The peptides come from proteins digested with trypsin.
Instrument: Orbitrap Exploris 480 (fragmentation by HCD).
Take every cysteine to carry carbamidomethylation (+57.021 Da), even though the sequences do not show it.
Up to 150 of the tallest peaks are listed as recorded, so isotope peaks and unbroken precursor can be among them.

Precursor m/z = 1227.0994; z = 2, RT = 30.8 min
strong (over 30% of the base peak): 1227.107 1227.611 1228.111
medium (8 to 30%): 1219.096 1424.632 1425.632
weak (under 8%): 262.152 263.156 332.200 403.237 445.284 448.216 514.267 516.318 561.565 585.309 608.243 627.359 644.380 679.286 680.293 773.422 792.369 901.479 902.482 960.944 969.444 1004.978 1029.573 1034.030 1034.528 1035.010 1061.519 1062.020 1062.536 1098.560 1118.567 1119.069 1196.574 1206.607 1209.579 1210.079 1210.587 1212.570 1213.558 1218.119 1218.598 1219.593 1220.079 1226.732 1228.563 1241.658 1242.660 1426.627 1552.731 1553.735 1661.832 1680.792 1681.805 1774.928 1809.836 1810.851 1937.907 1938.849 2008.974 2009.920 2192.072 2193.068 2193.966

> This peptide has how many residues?
Length: 21 residues.

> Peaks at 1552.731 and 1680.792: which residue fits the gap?
Delta = 128.061; match: glutamine (Q) (residue mass 128.059).

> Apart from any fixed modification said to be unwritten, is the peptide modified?
Nope.

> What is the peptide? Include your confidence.
FALLAQEQKPDCLFIACADSR
Certainty: 99%
Also possible: none

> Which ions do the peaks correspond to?
262.15,y2
448.22,y4
608.24,y5
679.29,y6
792.37,y7
1212.57,y10
1424.63,y12
1552.73,y13
1680.79,y14
1809.84,y15
1937.91,y16
969.44,y16++
1004.98,y17++
1061.52,y18++
332.20,b3
445.28,b4
516.32,b5
644.38,b6
773.42,b7
901.48,b8
1029.57,b9
1241.66,b11
1661.83,b14
1774.93,b15
2192.07,b19
960.94,y16-NH3++
627.36,b6-NH3
1218.12,p-H2O++
1218.60,p-NH3++
1227.11,p++
514.27,int(QEQK)
263.16,y2 M+1
680.29,y6 M+1
902.48,b8 M+1
1062.02,y18++ M+1
1219.10,p-NH3++ M+1
1219.59,p-NH3++ M+2
1227.61,p++ M+1
1228.11,p++ M+2
1242.66,b11 M+1
1425.63,y12 M+1
1426.63,y12 M+2
1553.74,y13 M+1
1681.81,y14 M+1
1810.85,y15 M+1
2193.07,b19 M+1